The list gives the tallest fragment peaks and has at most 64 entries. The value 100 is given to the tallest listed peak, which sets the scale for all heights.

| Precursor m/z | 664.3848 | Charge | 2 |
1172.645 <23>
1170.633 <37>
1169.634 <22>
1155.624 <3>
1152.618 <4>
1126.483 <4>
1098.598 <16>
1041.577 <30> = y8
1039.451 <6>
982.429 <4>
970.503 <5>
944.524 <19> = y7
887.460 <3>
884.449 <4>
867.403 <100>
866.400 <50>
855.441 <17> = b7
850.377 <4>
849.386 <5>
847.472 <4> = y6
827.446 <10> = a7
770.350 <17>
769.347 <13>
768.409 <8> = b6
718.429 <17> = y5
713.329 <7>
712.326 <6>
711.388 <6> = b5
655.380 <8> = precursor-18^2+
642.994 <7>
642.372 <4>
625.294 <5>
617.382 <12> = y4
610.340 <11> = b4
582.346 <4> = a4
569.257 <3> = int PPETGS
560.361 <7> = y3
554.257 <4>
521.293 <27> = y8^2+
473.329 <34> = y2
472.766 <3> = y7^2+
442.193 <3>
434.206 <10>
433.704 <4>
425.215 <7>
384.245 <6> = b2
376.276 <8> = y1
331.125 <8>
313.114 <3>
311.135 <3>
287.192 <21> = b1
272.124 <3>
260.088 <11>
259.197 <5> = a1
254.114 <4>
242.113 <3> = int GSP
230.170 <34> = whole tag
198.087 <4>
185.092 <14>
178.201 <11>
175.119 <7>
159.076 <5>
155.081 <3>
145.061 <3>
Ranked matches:
  (tmt)-GPPETGSPK(tmt) [99%]
Modifications: a TMT 6/10/11-plex tag on the N-terminus and a TMT 6/10/11-plex tag on K9
Precursor error: +0.1 ppm
Explained intensity: 40%
Bonds covered: 8 of 8
Source protein: Ankyrin-1 (Ank1, Q02357)

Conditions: Organism(s): Mus musculus. Conditions of this sample: run type: fraction series; material: liver; genotype: Hlcs floxed; time: 24 h fasted; tmt mix: eGFP-injected control and iCre-injected Hlcs liver knockout; fraction: 15. Proteins were subjected to digestion with trypsin. Instrument used: Orbitrap Fusion Lumos. Fragmentation used: HCD.